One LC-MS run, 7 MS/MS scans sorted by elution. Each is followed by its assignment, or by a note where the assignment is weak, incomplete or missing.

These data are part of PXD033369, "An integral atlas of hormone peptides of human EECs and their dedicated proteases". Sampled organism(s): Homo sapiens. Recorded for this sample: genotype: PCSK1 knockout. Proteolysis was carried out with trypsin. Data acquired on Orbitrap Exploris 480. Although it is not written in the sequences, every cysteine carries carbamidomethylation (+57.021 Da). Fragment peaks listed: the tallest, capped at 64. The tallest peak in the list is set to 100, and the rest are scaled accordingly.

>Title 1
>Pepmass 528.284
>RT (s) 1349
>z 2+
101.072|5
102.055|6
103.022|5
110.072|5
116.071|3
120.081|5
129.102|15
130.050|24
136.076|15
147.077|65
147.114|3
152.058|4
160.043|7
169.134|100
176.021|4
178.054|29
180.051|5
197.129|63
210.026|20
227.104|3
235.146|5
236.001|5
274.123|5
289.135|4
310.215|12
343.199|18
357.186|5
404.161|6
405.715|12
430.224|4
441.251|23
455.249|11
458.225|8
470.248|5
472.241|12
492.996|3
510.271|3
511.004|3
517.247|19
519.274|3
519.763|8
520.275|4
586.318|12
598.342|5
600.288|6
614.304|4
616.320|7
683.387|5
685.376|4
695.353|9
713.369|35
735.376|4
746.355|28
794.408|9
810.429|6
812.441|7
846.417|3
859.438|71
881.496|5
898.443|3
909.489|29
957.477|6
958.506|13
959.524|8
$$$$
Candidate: no reliable match

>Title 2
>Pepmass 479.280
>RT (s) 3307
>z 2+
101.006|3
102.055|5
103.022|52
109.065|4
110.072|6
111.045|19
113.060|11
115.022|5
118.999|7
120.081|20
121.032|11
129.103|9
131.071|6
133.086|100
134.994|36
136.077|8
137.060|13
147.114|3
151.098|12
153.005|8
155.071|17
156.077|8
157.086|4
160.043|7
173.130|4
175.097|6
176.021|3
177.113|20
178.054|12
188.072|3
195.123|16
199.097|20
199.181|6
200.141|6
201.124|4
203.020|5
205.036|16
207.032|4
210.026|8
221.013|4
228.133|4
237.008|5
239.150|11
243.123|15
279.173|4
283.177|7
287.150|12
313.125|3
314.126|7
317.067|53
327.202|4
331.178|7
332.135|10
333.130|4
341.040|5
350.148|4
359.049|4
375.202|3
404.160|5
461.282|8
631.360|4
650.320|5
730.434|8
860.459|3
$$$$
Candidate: not identified

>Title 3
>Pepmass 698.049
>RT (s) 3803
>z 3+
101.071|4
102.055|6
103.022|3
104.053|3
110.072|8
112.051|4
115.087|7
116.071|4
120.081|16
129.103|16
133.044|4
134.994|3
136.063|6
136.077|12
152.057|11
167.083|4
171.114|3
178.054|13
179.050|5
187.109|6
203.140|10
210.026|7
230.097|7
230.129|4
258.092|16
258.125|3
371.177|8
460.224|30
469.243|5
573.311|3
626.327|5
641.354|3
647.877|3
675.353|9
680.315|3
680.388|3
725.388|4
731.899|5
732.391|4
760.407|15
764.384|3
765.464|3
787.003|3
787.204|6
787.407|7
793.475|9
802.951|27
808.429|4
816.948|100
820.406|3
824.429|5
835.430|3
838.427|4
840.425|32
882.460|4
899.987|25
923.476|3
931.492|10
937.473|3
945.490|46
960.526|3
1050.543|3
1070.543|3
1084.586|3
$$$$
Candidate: DVSRPAVDPAANRLGLPCLA
Probability: 99%
Formula: C89H150N28O28S
Intensity explained: 53%
Species: Homo sapiens
Stretches of unproven order: D1-A6, V7-D8, A11-R13, P17-C18, L19-A20
Fragment ions: 133.044: imm(C(cam)), 171.114: int AV, 187.109: a2, 203.140: y2, 230.097: int PC-CO, 258.092: int PC, 371.177: int LPC, 460.224: y4, 469.243: b9²⁺, 573.311: y5, 626.327: b6, 675.353: b13²⁺, 731.899: b14²⁺, 760.407: b15²⁺, 808.429: b16-NH3²⁺, 816.948: b16²⁺, 840.425: b8, 937.473: b9, 945.490: b18²⁺, 1084.586: y10

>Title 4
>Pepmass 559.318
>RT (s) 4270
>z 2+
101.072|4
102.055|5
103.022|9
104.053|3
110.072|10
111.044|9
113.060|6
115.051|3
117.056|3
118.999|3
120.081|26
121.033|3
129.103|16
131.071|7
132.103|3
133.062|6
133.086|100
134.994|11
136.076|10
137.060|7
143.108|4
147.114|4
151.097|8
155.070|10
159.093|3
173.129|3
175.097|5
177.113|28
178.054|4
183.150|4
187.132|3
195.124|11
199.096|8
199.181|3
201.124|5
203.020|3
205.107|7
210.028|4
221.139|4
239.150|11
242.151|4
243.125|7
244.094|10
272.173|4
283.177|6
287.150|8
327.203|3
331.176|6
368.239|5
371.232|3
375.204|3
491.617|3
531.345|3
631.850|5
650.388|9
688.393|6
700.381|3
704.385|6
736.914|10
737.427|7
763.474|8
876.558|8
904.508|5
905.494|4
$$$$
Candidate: [+43.0058]-AVSLIDLESK
Probability: 25%
Fragment ions: 102.055: imm(E), 115.051: b1, 129.103: y1-H2O, 147.114: y1, 287.150: y5-H2O²⁺, 704.385: y6, 737.427: b7-H2O, 904.508: y8

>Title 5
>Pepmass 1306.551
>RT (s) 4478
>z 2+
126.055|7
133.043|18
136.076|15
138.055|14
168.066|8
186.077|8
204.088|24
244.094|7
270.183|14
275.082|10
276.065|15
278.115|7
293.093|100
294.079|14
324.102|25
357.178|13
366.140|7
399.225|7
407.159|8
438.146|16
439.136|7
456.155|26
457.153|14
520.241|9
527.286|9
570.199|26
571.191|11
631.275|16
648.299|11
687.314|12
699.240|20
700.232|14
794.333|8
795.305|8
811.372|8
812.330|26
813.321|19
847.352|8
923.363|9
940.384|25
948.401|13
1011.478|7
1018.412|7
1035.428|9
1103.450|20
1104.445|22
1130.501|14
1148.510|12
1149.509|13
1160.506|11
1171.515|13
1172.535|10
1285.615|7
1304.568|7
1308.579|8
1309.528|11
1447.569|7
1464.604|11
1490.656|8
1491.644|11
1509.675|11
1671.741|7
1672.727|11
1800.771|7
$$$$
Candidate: GIVEQCCTSICSLYQ[+0.9840]LENYCN
Probability: 45%
Fragment ions: 133.043: imm(C(cam)), 136.076: imm(Y), 244.094: int EN, 270.183: b3, 275.082: y2-H2O, 276.065: y2-NH3, 278.115: int NY, 293.093: y2, 324.102: int YC, 357.178: int VEQ, 399.225: b4, 407.159: int ENY, 438.146: y3-H2O, 439.136: y3-NH3, 456.155: y3, 520.241: int LENY, 527.286: b5, 570.199: y4, 687.314: b6, 699.240: y5, 794.333: y6-H2O, 795.305: y6-NH3, 812.330: y6, 847.352: b7, 923.363: y7-H2O, 948.401: b8, 1018.412: b9-NH3, 1035.428: b9, 1104.445: y8, 1130.501: b10-H2O, 1148.510: b10, 1149.509: b10 13C, 1304.568: y10, 1447.569: y11-NH3, 1464.604: y11, 1490.656: b13-H2O, 1491.644: b13-NH3, 1671.741: b14, 1800.771: b15

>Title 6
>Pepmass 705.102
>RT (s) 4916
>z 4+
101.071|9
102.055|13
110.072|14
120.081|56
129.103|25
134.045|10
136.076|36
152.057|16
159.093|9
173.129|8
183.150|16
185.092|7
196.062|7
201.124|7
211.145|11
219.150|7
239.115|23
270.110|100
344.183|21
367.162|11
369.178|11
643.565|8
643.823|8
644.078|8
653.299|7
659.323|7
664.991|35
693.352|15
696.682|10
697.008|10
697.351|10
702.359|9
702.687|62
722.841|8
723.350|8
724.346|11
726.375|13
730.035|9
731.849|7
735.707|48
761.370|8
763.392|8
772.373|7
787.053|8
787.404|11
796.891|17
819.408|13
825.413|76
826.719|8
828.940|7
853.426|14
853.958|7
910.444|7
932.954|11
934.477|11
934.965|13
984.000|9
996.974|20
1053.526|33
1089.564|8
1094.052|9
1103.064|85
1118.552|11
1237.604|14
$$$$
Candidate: THTQGQAFSLSVFHHWQIVPGDPLD
Probability: 85%
Formula: C129H185N35O37
Intensity explained: 65%
Species: Homo sapiens
Stretches of unproven order: T1-H2, T3-Q6, F8-W16, P20-D22, P23-L24
Fragment ions: 101.071: imm(Q), 110.072: imm(H), 120.081: imm(F), 134.045: y1, 159.093: imm(W), 173.129: int SL-CO, 183.150: int PL-CO, 201.124: int SL, 211.145: int PL, 239.115: b2, 270.110: int PGD, 344.183: y3, 367.162: int PGDP, 369.178: int VPGD, 653.299: b6, 664.991: b17³⁺, 702.687: b18³⁺, 724.346: b7, 735.707: b19³⁺, 772.373: y13-NH3²⁺, 825.413: b22³⁺, 932.954: b16²⁺, 996.974: b17²⁺, 1053.526: b18²⁺, 1094.052: b19-H2O²⁺, 1103.064: b19²⁺, 1237.604: b22²⁺

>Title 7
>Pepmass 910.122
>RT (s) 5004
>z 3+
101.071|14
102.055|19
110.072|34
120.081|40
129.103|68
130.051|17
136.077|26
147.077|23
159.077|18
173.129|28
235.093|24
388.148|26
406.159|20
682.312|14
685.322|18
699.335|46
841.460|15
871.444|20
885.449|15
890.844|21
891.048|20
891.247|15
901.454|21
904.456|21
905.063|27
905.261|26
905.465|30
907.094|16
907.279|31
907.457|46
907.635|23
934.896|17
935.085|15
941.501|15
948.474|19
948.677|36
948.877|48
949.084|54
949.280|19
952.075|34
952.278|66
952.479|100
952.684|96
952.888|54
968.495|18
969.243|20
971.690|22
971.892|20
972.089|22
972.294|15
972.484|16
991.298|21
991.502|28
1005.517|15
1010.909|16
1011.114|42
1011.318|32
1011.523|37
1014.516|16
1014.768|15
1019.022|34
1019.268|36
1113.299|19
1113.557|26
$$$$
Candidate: unassigned